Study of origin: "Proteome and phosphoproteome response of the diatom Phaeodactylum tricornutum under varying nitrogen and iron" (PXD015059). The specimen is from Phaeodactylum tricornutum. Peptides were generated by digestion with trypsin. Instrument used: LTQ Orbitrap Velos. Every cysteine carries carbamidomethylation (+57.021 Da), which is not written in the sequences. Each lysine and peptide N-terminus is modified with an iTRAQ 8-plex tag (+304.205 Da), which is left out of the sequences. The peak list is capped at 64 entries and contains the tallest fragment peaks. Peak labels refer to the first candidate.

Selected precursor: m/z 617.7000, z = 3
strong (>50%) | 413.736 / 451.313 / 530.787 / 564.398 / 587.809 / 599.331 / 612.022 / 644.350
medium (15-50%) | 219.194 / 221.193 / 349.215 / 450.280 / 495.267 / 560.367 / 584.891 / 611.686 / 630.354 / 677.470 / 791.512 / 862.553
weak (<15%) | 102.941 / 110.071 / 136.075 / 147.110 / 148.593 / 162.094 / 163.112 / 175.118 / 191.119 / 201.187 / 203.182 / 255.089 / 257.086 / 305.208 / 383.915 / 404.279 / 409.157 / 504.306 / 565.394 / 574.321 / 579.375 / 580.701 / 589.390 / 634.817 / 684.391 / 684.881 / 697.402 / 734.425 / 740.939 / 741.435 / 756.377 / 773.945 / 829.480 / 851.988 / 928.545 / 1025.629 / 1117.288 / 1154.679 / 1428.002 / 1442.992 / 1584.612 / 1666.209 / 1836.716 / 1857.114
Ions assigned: 451.313 y(1) +K, 564.398 y(2) +I, 677.470 y(3) +L, 791.512 y(4) +N, 862.553 y(5) +A, 1025.629 y(6) +Y, 1154.679 y(7) +E, 560.367 b(3) +AAI, 349.215 b(4)^2 +H, 413.736 b(5)^2 +E, 495.267 b(6)^2 +Y, 530.787 b(7)^2 +A, 587.809 b(8)^2 +N, 644.350 b(9)^2 +L, 611.686 prec-H2O^3, 612.022 prec-NH3^3, 110.071 Imm-H, 136.075 Imm-Y, 305.208 cleaved tag
Match: AAIHEYANLIK
Probability: 99%
Modified residues: only the fixed ones | Molecular formula: C71[13C]14H139N21[15N]2O22 | Monoisotopic mass: 1850.0875 Da | Precursor mass error: -5.1 ppm | Bonds covered: 8 of 10 | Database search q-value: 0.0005 | From protein: Uncharacterized protein (PHATRDRAFT_42958, B7FQ54) | Protein positions: 142-152